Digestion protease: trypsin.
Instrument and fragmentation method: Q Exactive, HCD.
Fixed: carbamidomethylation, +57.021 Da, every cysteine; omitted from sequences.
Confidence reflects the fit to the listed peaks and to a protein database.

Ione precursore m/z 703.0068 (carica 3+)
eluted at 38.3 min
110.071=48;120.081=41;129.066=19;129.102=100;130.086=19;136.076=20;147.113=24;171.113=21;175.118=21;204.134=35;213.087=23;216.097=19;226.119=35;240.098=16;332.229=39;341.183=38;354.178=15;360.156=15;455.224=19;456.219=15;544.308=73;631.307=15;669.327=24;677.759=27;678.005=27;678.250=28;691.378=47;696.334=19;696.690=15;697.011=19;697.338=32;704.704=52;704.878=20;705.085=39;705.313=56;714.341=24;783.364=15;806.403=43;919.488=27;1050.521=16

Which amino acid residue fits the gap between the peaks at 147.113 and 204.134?
Gap 57.021: glycine (G), residue mass 57.021.

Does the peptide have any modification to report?
Yes. Modification entry: deamidation on N13.

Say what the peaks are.
F immonium 120.081, y1-H2O 129.102, y1-NH3 130.086, y1 147.113, a2 171.113, y2 204.134, internal PD 213.087, internal SQ 216.097, internal PQ 226.119, y3 332.229, internal PDK 341.183, internal PQQ 354.178, internal MLN[Deamidated] 360.156, b4 455.224, y5 544.308, y18+++ 669.327, y6 691.378, b7-H2O 696.334, parent-H2O+++ 697.011, y12++ 697.338, b7 714.341, b8-H2O 783.364, y7 806.403, y8 919.488, y9 1050.521

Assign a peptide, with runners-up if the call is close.
TPQQTSASQQMLN[Deamidated]FPDKGK - almost certain, 99%